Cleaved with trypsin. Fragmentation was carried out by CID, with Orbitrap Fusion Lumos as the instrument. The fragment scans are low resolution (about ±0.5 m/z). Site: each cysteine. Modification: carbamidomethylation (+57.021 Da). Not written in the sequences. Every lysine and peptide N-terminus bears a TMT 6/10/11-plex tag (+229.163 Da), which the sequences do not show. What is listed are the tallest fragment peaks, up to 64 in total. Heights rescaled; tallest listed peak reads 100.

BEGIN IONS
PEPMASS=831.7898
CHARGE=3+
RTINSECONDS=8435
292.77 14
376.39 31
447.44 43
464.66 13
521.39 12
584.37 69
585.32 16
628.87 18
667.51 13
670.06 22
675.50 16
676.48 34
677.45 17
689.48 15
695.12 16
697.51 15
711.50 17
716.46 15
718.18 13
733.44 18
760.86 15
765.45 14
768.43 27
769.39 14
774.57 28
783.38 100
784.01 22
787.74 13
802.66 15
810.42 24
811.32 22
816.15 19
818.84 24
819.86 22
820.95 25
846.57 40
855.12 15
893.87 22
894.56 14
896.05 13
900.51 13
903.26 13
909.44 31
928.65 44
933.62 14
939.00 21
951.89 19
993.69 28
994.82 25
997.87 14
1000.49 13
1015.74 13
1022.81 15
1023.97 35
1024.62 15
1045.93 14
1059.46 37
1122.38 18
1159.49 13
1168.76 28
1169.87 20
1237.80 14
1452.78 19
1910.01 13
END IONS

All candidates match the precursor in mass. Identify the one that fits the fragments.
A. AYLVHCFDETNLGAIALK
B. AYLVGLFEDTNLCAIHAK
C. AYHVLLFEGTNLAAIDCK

B. Count the b and y ions that match: 9 for A, 22 for B and 5 for C.

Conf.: 99%
Fragment ions: [(292.77, "y3++"), (376.39, "y1"), (447.44, "y2"), (521.39, "y7++"), (584.37, "y3"), (585.32, "y3 13C"), (628.87, "y9++"), (670.06, "b10++"), (676.48, "b4"), (677.45, "b4 13C"), (697.51, "y4"), (718.18, "b11-H2O++"), (733.44, "b5"), (768.43, "y5"), (769.39, "y5 13C"), (774.57, "b12-H2O++"), (783.38, "b12++"), (846.57, "b6"), (900.51, "y14-H2O++"), (909.44, "y14++"), (928.65, "y6"), (993.69, "b7"), (1023.97, "b16++"), (1059.46, "b17++"), (1237.80, "b9"), (1452.78, "b11"), (1910.01, "b15")]